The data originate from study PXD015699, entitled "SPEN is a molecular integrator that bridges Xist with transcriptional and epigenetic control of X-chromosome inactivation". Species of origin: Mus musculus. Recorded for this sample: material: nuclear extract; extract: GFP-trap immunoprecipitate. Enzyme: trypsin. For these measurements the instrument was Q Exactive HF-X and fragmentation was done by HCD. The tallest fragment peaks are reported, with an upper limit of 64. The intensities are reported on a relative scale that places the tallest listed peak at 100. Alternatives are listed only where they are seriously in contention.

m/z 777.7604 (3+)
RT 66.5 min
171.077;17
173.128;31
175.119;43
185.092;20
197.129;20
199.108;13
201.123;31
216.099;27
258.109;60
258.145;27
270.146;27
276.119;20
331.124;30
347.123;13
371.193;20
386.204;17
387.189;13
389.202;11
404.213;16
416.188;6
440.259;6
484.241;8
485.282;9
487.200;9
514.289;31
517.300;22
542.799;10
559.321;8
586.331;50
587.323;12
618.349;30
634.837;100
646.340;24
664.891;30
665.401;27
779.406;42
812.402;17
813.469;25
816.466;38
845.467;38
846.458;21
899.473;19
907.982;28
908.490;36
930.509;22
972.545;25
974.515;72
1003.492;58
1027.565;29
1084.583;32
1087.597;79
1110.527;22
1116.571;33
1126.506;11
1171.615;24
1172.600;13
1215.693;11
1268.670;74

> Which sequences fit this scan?
SSTLKEIEDLKLENLTLQEK
How sure: 0.99

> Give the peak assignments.
258.109 = b3-H2O, 258.145 = y2-H2O, 276.119 = b3, 371.193 = b4-H2O, 386.204 = y3-H2O, 387.189 = y3-NH3, 389.202 = b4, 404.213 = y3, 487.200 = internal-EIED, 517.300 = b5, 618.349 = y5, 646.340 = b6, 664.891 = y11(2+), 845.467 = y7, 899.473 = b16-NH3(2+), 907.982 = b16(2+), 908.490 = b16(2+) isotope, 974.515 = y8, 1003.492 = b9, 1087.597 = y9, 1116.571 = b10, 1215.693 = y10
Likely co-fragmented peptide: STVPSGPPMTAILER (2+), giving 175.119 = y1, 930.509 = y8, 1027.565 = y9, 1084.583 = y10, 1171.615 = y11, 1268.670 = y12